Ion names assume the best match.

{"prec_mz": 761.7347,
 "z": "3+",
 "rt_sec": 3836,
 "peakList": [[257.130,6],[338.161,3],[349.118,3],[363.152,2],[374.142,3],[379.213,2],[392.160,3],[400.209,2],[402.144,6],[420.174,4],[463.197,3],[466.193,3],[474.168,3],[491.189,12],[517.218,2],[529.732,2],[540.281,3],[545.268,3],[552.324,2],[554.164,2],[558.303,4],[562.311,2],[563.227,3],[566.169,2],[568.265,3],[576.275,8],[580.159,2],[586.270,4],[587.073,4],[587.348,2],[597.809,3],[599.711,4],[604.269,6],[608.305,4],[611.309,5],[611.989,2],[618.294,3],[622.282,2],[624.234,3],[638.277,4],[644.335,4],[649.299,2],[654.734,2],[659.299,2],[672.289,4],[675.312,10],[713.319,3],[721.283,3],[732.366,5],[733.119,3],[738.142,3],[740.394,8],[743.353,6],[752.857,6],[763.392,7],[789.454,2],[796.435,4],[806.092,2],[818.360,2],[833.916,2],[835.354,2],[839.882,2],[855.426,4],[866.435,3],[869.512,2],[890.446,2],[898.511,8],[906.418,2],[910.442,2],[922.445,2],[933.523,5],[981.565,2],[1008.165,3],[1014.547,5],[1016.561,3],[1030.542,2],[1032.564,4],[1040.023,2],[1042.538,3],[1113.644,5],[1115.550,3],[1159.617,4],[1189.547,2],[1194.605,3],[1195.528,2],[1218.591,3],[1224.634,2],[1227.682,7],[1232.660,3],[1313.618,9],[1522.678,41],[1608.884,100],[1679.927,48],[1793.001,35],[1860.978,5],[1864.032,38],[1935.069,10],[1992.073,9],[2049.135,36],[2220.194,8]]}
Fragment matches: b4 at 349.12 | y6^2 at 379.21 | b5-18 at 402.14 | a6 at 463.20 | b6 at 491.19 | a7 at 576.28 | b7-18 at 586.27 | b7 at 604.27 | b8-64 at 611.31 | b8 at 675.31 | y6-17 at 740.39 | y14-17^2 at 796.44 | y8 at 1014.55 | y20-17^2 at 1016.56 | y9 at 1113.64 | y14 at 1608.88 | y15 at 1679.93 | y16 at 1793.00 | y17 at 1864.03 | y18 at 1935.07 | y19 at 1992.07 | y20 at 2049.14
ID: SM[Oxidation]GGAAIAPPTSLVEKDKELPR
Probability correct: 90%
PTMs: oxidation on M2 | Chemical formula: C98H167N27O33S | Calculated monoisotopic mass: 2282.1940 Da | Mass error: -5.1 ppm | Intensity explained: 55% | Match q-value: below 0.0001 | Source protein: Splicing factor 45 (RBM17, Q96I25) | Residues: 169-190 | Protein's organism: Homo sapiens | Residues the ladder does not order: S1-M2, P9-L13, E15-K16, D17-R22

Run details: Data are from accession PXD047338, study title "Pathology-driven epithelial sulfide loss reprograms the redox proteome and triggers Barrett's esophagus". The sample under study is from Homo sapiens. Cleaved with trypsin. Tandem mass spectra were obtained on timsTOF Pro 2.